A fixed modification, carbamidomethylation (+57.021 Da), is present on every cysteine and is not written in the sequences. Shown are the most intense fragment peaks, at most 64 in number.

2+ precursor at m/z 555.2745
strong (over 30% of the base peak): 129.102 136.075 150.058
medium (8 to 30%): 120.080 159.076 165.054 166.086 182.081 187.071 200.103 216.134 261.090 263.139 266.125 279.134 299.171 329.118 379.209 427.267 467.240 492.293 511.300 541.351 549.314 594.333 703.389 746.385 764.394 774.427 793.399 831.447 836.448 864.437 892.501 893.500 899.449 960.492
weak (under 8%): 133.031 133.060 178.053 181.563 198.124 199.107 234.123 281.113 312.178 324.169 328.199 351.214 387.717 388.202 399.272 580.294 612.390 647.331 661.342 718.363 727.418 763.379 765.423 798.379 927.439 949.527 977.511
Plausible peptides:
1. GAHILGPGAGEM, 0.99
Mods: none
Chemical formula: C47H76N14O15S
Error: +0.8 ppm
Bond coverage: 8 of 11
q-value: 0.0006
Observed mass: 1108.534 Da
Peptide ends: one end was not made by the enzyme
Residues whose order the peaks leave open: G1-H3, P7-G8
Assignments: y1 150.058, y2-H2O 261.090, b3 266.125, a4 351.214, b4 379.209, b9++ 387.717, b5 492.293, b6 549.314, b8 703.389, b9 774.427, b10 831.447, b11 960.492

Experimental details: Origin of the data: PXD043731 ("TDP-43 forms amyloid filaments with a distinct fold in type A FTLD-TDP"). Species of origin: Homo sapiens. Cleaved with chymotrypsin. Acquisition details: instrument Orbitrap Eclipse, fragmentation HCD.